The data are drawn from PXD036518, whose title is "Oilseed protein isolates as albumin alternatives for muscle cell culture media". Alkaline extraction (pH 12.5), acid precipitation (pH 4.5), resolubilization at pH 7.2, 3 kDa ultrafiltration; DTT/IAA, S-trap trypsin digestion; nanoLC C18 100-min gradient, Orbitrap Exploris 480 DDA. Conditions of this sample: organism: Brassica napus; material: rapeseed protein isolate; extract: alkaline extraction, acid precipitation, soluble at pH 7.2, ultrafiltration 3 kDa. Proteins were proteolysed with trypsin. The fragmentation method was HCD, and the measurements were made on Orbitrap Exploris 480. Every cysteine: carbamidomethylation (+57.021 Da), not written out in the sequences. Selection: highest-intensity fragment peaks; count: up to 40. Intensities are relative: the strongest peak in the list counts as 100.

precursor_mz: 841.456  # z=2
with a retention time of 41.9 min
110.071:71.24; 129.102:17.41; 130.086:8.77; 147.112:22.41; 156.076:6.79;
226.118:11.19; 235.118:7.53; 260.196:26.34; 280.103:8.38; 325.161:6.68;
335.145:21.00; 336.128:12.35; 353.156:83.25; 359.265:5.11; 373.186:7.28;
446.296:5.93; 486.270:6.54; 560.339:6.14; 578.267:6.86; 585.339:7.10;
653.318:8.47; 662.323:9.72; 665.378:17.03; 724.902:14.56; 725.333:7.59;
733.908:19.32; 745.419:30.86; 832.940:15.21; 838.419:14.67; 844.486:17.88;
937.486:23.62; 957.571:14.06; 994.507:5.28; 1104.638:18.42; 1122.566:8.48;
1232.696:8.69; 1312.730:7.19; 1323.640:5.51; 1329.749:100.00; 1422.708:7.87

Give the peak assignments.
1329.749 = y12 | 353.156 = b3 | 110.071 = immonium H | 745.419 = y7 | 260.196 = y2 | 937.486 = b8 | 147.112 = y1 | 335.145 = b3-H2O | 733.908 = y13++ | 1104.638 = y10 | 844.486 = y8 | 129.102 = y1-H2O | 665.378 = y12++ | 832.940 = precursor-NH3++ | 838.419 = b7 | 724.902 = y13-H2O++ | 957.571 = y9 | 336.128 = b3-NH3 | 226.118 = PQ internal | 662.323 = b12++ | 130.086 = y1-NH3 | 1232.696 = y11 | 1122.566 = b10 | 653.318 = b12-H2O++ | 1422.708 = b13 | 725.333 = b6 | 235.118 = HP internal | 373.186 = PQF internal | 1312.730 = y12-NH3 | 585.339 = PQFLV internal | 578.267 = b5 | 325.161 = a3 | 486.270 = PQFL internal | 560.339 = y5 | 446.296 = y4 | 1323.640 = b12 | 994.507 = b9 | 359.265 = y3

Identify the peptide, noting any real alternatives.
TNHPQFLVGQNSVLK (confidence 99%)

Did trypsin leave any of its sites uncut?
No site was missed.

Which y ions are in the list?
y1, y2, y3, y4, y5, y7, y8, y9, y10, y11, y12 and y13.

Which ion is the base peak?
The m/z 1329.749 peak is y12, meaning the last 12 residues (PQFLVGQNSVLK), charge 1+.